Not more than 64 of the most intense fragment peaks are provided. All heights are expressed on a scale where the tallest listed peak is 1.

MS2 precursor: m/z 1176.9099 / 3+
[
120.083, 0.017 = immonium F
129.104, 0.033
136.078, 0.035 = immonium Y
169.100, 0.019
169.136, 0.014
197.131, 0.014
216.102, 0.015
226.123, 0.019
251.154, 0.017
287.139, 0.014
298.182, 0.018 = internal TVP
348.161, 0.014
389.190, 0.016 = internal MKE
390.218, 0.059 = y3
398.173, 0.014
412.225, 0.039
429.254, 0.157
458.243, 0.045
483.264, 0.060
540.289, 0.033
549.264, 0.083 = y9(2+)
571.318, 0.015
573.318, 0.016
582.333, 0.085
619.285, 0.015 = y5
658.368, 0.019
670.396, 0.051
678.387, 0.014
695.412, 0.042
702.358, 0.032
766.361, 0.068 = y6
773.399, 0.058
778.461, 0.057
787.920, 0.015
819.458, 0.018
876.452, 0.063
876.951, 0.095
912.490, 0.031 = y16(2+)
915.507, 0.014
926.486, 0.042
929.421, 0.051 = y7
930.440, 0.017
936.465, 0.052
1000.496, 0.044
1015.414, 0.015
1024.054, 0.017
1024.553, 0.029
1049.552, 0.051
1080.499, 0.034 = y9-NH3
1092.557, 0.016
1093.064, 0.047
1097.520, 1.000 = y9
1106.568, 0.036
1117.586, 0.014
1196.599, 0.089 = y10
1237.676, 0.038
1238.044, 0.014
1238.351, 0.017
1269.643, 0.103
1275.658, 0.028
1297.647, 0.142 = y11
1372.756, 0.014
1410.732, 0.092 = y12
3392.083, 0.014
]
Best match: MKMKETAENYLGHTAKN[+0.9840]AVITVPAYFNDSQR, about even; MKMKETAENYLGHTAKNAVITVPAYFNDSQR picked at isotope +1, less likely; MKMKETAEN[+0.9840]YLGHTAKNAVITVPAYFNDSQR, less likely

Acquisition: The sample comes from Homo sapiens. Dissociation method: HCD.